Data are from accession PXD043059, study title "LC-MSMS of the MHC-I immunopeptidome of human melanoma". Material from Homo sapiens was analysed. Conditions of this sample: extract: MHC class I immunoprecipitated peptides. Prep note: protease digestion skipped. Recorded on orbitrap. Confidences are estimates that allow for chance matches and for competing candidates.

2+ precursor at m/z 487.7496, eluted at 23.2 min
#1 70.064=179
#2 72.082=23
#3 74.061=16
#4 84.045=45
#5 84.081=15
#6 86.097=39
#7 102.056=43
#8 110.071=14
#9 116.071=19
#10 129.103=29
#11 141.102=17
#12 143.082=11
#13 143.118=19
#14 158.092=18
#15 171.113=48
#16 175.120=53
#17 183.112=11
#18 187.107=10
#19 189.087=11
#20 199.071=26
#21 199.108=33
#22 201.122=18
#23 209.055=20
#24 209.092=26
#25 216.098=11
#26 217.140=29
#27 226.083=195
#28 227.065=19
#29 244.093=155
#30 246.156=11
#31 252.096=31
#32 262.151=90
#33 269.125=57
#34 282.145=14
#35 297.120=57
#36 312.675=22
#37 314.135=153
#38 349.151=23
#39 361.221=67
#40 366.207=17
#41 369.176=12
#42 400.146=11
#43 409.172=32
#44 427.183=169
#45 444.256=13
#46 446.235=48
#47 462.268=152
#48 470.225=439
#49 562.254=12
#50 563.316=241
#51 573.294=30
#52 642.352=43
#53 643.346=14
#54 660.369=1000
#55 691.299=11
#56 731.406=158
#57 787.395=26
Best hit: ENAPTTVSR, 99%
PTMs: none; Precursor error: +1.8 ppm; Bonds covered: 7 of 8; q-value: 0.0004; Species: Homo sapiens
Peaks accounted for:
70.064,immonium P
72.082,immonium V
74.061,immonium T
84.045,immonium E-H2O
102.056,a1
158.092,y1-NH3
171.113,internal PT-CO
175.120,y1
183.112,internal TV-H2O
187.107,internal VS
199.108,internal PT
201.122,internal TV
216.098,a2
226.083,b2-H2O
227.065,b2-NH3
244.093,b2
262.151,y2
297.120,b3-H2O
361.221,y3
366.207,y7^2+
444.256,y4-H2O
462.268,y4
563.316,y5
642.352,y6-H2O
643.346,y6-NH3
660.369,y6
731.406,y7